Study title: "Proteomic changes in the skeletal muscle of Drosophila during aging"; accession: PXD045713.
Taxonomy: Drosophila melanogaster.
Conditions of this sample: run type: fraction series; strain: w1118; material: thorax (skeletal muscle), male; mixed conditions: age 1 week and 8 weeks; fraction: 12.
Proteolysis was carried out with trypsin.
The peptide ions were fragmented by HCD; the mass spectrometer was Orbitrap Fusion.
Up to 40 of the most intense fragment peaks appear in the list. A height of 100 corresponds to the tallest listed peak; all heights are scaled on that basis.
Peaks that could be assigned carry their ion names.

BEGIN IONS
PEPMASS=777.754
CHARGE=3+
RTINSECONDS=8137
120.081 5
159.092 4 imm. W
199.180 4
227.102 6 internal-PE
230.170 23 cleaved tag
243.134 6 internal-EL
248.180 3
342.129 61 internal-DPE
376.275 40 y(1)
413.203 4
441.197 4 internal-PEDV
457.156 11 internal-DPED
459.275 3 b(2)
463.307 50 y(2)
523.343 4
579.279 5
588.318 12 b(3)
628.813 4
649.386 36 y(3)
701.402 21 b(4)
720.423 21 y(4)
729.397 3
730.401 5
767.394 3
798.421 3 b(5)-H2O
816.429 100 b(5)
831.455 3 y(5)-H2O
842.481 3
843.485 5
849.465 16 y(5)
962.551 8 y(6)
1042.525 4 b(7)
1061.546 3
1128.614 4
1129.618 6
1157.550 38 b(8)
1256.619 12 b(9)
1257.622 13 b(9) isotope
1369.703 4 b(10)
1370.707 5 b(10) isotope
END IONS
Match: [+229.1629]-TQELDPEDVLLEAWSK[+229.1629], 0.99
Mods: a TMT 6/10/11-plex tag on the N-terminus and a TMT 6/10/11-plex tag on K16 | Monoisotopic mass: 2330.2411 Da | Intensity explained: 89% | Backbone bonds with an ion: 13 of 15 | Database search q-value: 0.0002 | Observed mass: 2330.240 Da | Residues whose order the peaks leave open: T1-Q2, P6-E7